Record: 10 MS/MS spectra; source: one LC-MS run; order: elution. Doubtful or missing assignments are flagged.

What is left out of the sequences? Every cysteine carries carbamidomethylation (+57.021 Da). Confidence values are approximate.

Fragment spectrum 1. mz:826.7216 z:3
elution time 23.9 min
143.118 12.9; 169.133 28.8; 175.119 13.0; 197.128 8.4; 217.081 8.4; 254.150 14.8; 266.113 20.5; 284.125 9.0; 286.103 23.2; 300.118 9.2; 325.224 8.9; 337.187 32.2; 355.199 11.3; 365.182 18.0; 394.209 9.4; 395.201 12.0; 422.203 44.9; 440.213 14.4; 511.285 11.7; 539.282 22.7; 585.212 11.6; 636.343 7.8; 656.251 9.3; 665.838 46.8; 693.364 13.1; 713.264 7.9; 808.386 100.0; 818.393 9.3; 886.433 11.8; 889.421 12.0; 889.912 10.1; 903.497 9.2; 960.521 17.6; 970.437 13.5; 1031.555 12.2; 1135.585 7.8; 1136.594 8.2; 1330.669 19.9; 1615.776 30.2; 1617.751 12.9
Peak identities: b3-H2O at 266.113; b3 at 284.125; b4-H2O at 365.182; y16^2+ at 889.421; b19-H2O^2+ at 970.437
Ranked matches:
1. GPEVTSQGVQTSSPGCKQEKEDK isolated at M+2: unlikely
2. GPEVTSQ[Deamidated]GVQTSSPGCKQEKEDK isolated at M+1: unlikely
3. GPEVTSQGVQTSSPGCKQ[Deamidated]EKEDK isolated at M+1: unlikely
4. GPEVTSQGVQ[Deamidated]TSSPGCKQEKEDK isolated at M+1: unlikely

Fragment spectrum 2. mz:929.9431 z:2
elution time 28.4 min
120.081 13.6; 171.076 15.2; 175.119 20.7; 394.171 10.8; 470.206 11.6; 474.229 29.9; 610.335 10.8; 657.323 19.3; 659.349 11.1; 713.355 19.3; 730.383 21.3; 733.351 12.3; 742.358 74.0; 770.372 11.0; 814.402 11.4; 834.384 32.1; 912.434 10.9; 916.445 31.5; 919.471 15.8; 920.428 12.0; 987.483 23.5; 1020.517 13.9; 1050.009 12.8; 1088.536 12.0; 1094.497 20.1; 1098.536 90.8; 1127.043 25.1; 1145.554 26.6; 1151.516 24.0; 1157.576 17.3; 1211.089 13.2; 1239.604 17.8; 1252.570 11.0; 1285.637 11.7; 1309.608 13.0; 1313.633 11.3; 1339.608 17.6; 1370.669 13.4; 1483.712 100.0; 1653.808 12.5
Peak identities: imm F at 120.081; y1 at 175.119; b15-NH3^2+ at 834.384; y8 at 919.471; y9 at 1020.517; y10 at 1157.576; y11 at 1285.637
Ranked matches:
1. [Delta:H(2)C(2)]-SAQNFQHTFNVQAANR: unlikely

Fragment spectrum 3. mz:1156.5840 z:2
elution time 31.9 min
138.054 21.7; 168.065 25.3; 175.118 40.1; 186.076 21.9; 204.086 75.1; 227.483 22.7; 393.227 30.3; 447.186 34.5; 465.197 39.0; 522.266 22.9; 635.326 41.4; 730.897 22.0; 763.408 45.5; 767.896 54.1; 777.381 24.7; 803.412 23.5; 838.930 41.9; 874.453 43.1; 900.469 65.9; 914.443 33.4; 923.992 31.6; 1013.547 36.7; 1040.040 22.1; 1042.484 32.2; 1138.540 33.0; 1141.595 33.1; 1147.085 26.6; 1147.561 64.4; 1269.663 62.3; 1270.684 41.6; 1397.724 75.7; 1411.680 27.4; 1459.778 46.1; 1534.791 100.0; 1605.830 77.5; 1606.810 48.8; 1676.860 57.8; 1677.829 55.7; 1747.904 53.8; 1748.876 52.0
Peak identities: y1 at 175.118; y3 at 393.227; b4-H2O at 447.186; b4 at 465.197; y4 at 522.266; y10^2+ at 635.326; y6 at 763.408; y12^2+ at 767.896; b8 at 777.381; y13^2+ at 803.412; y14^2+ at 838.930; y15^2+ at 874.453; y7 at 900.469; b9 at 914.443; y16^2+ at 923.992; y8 at 1013.547; b10 at 1042.484; y9 at 1141.595; prec-H2O^2+ at 1147.085; prec-NH3^2+ at 1147.561; y10 at 1269.663; y11 at 1397.724; b13 at 1411.680; y12 at 1534.791; y13 at 1605.830; y14 at 1676.860; y15 at 1747.904
Ranked matches:
1. AYTEVAAAHQQQLHQLEFAR isolated at M+1: confident
Protein match: Envoplakin (EVPL, E1B9N6); Location: 857-876

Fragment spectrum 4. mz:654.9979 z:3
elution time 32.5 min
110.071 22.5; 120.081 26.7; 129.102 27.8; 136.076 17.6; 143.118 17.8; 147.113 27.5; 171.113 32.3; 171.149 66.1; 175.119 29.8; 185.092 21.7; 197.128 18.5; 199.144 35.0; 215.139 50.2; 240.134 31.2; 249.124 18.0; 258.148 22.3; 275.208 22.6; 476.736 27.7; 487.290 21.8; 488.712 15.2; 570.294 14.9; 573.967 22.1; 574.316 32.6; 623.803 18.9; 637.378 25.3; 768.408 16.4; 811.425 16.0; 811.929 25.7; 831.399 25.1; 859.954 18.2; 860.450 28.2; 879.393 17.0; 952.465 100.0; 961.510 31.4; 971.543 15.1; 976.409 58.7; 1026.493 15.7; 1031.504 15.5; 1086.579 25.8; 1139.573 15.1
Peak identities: b2-H2O^2+ at 120.081; y1-H2O at 129.102; y1 at 147.113; b2-NH3 at 240.134; b11^2+ at 623.803
Ranked matches:
1. QKSEMDIVVSEDLNGAVK isolated at M+1: unlikely
2. QKSEMDIVVSEDLN[Deamidated]GAVK: unlikely

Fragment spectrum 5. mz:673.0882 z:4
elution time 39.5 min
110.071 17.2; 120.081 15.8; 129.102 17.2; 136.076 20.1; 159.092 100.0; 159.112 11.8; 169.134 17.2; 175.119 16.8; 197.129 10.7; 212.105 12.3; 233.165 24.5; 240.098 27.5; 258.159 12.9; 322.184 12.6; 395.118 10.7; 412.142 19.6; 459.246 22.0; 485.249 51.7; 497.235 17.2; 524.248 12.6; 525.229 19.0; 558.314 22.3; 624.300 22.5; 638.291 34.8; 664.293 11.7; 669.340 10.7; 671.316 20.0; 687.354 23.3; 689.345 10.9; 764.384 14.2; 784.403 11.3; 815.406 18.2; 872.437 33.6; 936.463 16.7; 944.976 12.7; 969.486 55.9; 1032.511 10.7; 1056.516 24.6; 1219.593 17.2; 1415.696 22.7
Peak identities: imm H at 110.071; imm F at 120.081; imm Y at 136.076; int. PV-CO at 169.134; y1 at 175.119; int. PV at 197.129; b2-NH3 at 240.098; y2 at 322.184; b4-NH3 at 412.142; y3 at 459.246; y8^2+ at 485.249; b5-H2O at 524.248; b5-NH3 at 525.229; y4 at 558.314; y5-H2O at 669.340; b6-H2O at 671.316; y5 at 687.354; b7-H2O at 784.403; y6 at 815.406; y7 at 872.437; y8 at 969.486; y9 at 1056.516; y10 at 1219.593; y12 at 1415.696
Ranked matches:
1. QQN[Deamidated]GIFIQTDKPVYSPGQEVHFR: probable
Protein match: Alpha-2-macroglobulin like 1 (A2ML1, F1MB32); Location: 120-142

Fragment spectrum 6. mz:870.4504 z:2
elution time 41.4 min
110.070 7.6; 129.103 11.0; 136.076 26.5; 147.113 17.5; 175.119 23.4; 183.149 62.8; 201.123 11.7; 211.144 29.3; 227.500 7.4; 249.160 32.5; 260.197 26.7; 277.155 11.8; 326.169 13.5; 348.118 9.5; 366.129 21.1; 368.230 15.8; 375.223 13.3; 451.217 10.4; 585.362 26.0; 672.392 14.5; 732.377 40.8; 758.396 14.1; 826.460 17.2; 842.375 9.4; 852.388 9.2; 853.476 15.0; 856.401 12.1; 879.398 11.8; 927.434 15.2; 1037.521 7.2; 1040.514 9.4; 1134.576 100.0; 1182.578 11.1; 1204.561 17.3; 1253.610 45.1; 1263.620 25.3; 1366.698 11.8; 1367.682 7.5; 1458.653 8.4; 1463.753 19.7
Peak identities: y1-H2O at 129.103; imm Y at 136.076; y1 at 147.113; a2 at 249.160; y2 at 260.197; b2 at 277.155; int. PID at 326.169; y3 at 375.223; y5 at 585.362; y6 at 672.392; y14^2+ at 732.377; y11 at 1182.578; y12 at 1253.610; y13 at 1366.698; y14 at 1463.753
Ranked matches:
1. LYPIANGN[Ammonia-loss]NQSPIDIK: unlikely
2. LYPIANGNN[Ammonia-loss]QSPIDIK: unlikely
3. LYPIAN[Ammonia-loss]GNNQSPIDIK: unlikely
4. LYPIANGNNQ[Ammonia-loss]SPIDIK: unlikely

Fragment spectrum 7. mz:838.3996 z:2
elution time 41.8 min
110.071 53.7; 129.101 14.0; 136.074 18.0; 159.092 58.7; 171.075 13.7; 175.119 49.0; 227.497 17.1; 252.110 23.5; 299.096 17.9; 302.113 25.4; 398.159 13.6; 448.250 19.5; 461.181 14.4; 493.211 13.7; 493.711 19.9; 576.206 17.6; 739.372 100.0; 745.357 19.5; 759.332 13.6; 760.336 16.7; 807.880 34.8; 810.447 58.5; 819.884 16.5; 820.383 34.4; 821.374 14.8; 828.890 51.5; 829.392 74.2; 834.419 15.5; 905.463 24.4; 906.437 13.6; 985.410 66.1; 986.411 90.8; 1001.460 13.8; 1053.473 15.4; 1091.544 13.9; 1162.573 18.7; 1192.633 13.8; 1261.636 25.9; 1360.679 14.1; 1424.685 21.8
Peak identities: imm H at 110.071; imm Y at 136.074; imm W at 159.092; y1 at 175.119; b2 at 252.110; prec-H2O^2+ at 829.392; y6 at 834.419; y7 at 905.463; y10 at 1261.636; y11 at 1424.685
Ranked matches:
1. HNYQLDAPFTWQR: likely

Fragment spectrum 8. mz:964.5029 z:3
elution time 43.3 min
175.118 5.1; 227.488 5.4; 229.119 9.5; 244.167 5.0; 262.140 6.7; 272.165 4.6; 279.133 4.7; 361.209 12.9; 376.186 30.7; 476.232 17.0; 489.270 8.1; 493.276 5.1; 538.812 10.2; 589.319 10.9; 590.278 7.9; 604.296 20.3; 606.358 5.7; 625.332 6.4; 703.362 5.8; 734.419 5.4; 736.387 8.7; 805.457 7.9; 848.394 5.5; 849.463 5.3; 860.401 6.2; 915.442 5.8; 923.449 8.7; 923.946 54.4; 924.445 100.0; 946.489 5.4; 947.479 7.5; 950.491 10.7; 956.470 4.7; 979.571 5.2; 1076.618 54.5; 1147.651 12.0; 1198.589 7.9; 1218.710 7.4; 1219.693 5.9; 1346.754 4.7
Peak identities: y1 at 175.118; y7-NH3^2+ at 361.209; b4 at 493.276; y11^2+ at 538.812; b5 at 606.358; y6 at 625.332; b7 at 734.419; b8 at 805.457; y10 at 979.571; y11 at 1076.618; y12 at 1147.651; y13 at 1218.710; y14 at 1346.754
Ranked matches:
1. HELLLGAAGSGPGAGQQ[Deamidated]QAAPGALLQAGPPR: unlikely
2. HELLLGAAGSGPGAGQ[Deamidated]QQAAPGALLQAGPPR: unlikely

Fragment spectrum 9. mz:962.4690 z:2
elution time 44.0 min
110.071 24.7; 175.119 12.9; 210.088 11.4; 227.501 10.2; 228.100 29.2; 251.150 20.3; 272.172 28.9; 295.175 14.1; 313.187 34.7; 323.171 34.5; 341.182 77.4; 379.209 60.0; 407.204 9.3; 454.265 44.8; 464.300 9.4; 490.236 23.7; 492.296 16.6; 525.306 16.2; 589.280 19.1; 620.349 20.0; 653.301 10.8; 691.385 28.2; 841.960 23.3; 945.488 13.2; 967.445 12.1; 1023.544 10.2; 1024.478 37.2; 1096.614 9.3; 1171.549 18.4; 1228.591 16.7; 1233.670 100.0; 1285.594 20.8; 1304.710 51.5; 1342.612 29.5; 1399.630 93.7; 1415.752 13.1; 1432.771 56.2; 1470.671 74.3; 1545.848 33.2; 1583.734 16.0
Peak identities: y1 at 175.119; b3-H2O at 210.088; b3 at 228.100; a4 at 313.187; b4-H2O at 323.171; b4 at 341.182; b5 at 454.265; y6 at 490.236; b6 at 525.306; y7 at 653.301; y12 at 1024.478; y13 at 1171.549; y15 at 1285.594; y16 at 1342.612; y17 at 1399.630; y18 at 1470.671
Ranked matches:
1. [Delta:H(2)C(2)]-GGSLLAGGGGFGGGSLYGGGGSR: probable
Protein match: KRT15 protein (KRT15, Q17QL7); Location: 20-42

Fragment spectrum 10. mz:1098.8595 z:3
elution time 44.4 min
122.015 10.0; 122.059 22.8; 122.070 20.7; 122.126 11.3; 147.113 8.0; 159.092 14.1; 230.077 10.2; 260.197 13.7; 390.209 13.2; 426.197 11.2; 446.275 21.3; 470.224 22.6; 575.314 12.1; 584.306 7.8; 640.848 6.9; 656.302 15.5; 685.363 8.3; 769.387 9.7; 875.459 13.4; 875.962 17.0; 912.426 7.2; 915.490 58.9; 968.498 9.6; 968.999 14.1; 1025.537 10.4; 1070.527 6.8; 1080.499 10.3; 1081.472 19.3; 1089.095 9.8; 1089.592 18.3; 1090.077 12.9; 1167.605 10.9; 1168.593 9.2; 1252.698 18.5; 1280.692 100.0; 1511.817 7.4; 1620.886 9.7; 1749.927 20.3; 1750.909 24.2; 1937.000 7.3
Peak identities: y1 at 147.113; imm W at 159.092; y11^2+ at 584.306; y12^2+ at 640.848; y9 at 912.426; y11 at 1167.605; y12 at 1280.692
Ranked matches:
1. TWFQRNTGEM[Oxidation]SSNSTSLALVRSSSSTQSTK: unlikely
2. FSEAEVVPVPVKDMETAQTQEATSEDSQLK isolated at M+1: unlikely

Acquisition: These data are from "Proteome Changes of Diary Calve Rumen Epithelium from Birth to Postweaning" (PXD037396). The sample under study is from Bos taurus. Experimental condition: strain: Holstein; material: rumen epithelium. Cleaved with trypsin. Instrument: Q Exactive HF, HCD.